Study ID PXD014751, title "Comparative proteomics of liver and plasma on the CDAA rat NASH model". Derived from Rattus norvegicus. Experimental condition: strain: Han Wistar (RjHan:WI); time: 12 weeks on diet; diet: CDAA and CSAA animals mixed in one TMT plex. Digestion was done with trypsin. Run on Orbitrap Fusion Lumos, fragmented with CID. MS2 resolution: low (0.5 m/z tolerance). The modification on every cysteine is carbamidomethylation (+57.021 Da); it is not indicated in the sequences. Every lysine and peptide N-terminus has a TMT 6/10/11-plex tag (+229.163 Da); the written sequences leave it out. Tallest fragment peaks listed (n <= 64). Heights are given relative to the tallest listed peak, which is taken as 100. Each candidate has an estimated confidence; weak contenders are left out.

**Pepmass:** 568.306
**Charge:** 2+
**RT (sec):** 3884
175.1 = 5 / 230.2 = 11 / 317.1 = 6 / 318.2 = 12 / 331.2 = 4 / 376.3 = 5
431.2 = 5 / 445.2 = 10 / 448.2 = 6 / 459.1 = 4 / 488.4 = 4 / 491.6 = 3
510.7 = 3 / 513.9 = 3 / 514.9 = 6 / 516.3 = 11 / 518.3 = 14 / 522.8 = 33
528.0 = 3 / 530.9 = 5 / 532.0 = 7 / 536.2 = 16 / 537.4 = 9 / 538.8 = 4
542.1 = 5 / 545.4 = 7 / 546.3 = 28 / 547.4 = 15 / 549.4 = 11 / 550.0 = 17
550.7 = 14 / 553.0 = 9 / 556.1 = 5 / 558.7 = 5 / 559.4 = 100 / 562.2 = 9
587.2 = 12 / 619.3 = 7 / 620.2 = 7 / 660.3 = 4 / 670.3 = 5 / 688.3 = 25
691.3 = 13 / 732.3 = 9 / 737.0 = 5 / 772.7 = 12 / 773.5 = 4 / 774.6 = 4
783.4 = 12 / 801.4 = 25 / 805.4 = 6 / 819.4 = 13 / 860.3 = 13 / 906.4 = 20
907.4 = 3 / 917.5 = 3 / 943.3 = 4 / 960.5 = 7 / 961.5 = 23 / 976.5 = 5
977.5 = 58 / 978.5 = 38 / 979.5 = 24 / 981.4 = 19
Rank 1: SQAATICR
Probability: 99%
PTMs: only the fixed ones
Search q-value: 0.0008
Protein match: Fumarylacetoacetase (Fah, P25093)
Protein's organism: Rattus norvegicus
Fragment annotation: 175.1 is y1, 318.2 is y2-NH3, 431.2 is y3-NH3, 445.2 is b2, 448.2 is y3, 488.4 is a3, 516.3 is b3, 559.4 is precursor-H2O++, 587.2 is b4, 620.2 is y5, 670.3 is b5-H2O, 688.3 is b5, 691.3 is y6, 783.4 is b6-H2O, 801.4 is b6, 819.4 is y7, 961.5 is b7